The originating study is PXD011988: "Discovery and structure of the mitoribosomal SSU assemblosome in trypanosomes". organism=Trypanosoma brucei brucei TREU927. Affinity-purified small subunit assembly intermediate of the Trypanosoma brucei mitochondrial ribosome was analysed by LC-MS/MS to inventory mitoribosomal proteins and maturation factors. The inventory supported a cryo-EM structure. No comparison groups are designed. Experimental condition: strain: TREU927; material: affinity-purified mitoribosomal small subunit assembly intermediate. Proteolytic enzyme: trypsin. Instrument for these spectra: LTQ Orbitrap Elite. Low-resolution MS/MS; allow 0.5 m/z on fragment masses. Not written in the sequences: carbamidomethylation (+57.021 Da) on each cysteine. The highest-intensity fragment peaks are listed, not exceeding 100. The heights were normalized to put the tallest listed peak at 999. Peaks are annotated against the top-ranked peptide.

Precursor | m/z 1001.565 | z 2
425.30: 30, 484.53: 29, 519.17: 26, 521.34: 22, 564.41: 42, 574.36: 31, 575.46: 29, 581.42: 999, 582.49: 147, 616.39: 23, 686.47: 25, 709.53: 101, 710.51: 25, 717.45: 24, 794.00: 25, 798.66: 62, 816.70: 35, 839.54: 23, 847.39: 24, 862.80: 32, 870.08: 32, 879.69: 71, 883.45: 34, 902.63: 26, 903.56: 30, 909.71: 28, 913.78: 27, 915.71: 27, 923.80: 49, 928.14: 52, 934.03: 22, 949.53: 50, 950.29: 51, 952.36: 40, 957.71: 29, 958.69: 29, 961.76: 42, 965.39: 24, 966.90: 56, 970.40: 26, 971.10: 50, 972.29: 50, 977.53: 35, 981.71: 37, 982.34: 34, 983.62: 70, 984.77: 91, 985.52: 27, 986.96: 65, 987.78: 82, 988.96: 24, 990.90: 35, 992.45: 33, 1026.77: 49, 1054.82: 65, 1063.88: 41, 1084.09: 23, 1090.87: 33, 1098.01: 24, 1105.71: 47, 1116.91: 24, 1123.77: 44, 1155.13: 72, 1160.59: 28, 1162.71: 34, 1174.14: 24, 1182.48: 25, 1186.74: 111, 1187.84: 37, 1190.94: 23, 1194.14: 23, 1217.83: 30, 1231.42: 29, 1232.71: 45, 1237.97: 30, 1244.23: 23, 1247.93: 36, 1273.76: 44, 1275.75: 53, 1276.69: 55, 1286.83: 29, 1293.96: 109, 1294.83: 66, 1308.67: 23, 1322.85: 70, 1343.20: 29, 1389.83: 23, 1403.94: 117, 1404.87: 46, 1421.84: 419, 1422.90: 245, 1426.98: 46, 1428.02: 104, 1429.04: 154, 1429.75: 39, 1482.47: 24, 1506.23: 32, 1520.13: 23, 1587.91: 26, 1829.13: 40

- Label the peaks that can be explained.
  484.53 y(4), 581.42 y(5) +P, 709.53 y(6) +Q, 1026.77 y(9) +FGL, 1186.74 y(10) +C, 616.39 b(5), 717.45 b(6) +T, 816.70 b(7) +V, 1123.77 b(9) +CF, 1293.96 b(11) +GL, 1421.84 b(12) +Q, 564.41 y(5)-NH3, 798.66 b(7)-H2O, 1105.71 b(9)-H2O, 1162.71 b(10)-H2O, 1275.75 b(11)-H2O, 1403.94 b(12)-H2O, 1587.91 a(14), 582.49 y(5) 13C, 710.51 y(6) 13C, 1187.84 y(10) 13C, 1294.83 b(11) 13C, 1422.90 b(12) 13C

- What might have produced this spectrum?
  IIELFTVCFGLQPPLVR, very strong

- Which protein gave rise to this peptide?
  RNA editing associated helicase 2 (REH2, Q581T1), residues 1160 to 1176.

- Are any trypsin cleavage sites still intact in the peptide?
  Zero.